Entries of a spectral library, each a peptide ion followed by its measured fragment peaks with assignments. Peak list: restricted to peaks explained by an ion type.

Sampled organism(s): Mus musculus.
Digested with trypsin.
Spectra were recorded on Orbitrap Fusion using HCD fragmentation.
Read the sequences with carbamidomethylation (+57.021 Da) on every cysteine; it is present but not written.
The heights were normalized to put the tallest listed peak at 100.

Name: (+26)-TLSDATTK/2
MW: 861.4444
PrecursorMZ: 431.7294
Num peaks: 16
100.075 7 a1
129.102 63 y1-H2O
130.086 45 y1-NH3
147.112 60 y1
203.066 14 internal-SD
213.160 100 a2
230.151 10 y2-H2O
241.155 12 b2
248.161 39 y2
274.105 14 internal-SDA
349.209 21 y3
402.234 9 y4-H2O
420.246 24 y4
535.275 15 y5
622.308 49 y6
735.390 9 y7
Posterior probability: 0.90

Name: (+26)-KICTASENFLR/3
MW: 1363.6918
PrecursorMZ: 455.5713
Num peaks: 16
120.081 34 immonium F
127.123 14 a1
155.118 28 b1
158.092 22 y1-NH3
175.119 100 y1
271.177 16 y2-NH3
288.204 35 y2
339.689 66 y5^2
435.270 32 y3
511.269 15 b4-H2O
512.260 11 b4-NH3
529.278 24 b4
532.282 22 y4-NH3
678.365 97 y5
748.368 11 y6-NH3
765.390 28 y6
Posterior probability: 0.90